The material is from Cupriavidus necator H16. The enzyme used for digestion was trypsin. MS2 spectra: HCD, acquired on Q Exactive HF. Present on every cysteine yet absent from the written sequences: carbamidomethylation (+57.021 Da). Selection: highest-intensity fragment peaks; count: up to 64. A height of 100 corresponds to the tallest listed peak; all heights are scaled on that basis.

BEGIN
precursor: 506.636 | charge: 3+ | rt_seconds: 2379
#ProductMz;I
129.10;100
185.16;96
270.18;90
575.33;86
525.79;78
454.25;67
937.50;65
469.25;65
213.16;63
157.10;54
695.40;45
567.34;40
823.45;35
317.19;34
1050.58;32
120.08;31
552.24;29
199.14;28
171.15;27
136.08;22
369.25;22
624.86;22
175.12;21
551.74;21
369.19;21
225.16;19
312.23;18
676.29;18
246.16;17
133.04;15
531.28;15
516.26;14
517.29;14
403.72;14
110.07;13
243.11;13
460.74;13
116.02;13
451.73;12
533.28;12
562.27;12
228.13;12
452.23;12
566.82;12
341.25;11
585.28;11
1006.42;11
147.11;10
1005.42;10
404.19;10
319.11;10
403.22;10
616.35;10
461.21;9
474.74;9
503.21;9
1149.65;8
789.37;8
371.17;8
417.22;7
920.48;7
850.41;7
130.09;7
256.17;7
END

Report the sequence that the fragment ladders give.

Precursor (3+) at m/z 506.636: neutral mass 1516.886 Da.

Here is the y series, read from the C-terminus and starting from water plus a proton (19.018):
y1 175.12: +156.10 = R
y2 246.16: +71.04 = A
y3 317.19: +71.03 = A
y4 454.25: +137.06 = H
y5 567.34: +113.09 = L/I
y6 695.40: +128.06 = Q
y7 823.45: +128.05 = Q
y8 937.50: +114.05 = N
y9 1050.58: +113.08 = L/I
y10 1149.65: +99.07 = V
From the last y ion up to MH+: 368.24 = a gap of unknown composition

b series, N-terminal residue first, counted from a proton (1.007):
b ion 157.10: +156.09 = a gap that fits R, or G + V (order open)
b ion 270.18: +113.08 = L/I
b ion 369.25: +99.07 = V

Reading, N- to C-terminus: <gap 156.09>LVVLNQQLHAAR (unresolved stretches are given as masses). L stands for leucine or isoleucine, which have the same mass.

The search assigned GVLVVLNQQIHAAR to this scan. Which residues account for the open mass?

Gap 156.09 -> GV (156.090)
Peptide mass: 1516.884 Da (calculated).

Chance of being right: 0.99
Fragment annotation: 110.07: imm H; 129.10: a2; 157.10: b2; 171.15: internal VV-CO; 175.12: y1; 185.16: internal VL-CO; 199.14: internal VV; 213.16: internal VL; 228.13: internal LN; 243.11: internal NQ; 246.16: y2; 270.18: b3; 312.23: internal VLV; 317.19: y3; 341.25: a4; 369.25: b4; 371.17: internal NQQ; 403.72: y7-NH3++; 454.25: y4; 460.74: y8-NH3++; 469.25: y8++; 517.29: y9-NH3++; 525.79: y9++; 566.82: y10-NH3++; 567.34: y5; 575.33: y10++; 616.35: y11-NH3++; 624.86: y11++; 695.40: y6; 823.45: y7; 937.50: y8; 1050.58: y9; 1149.65: y10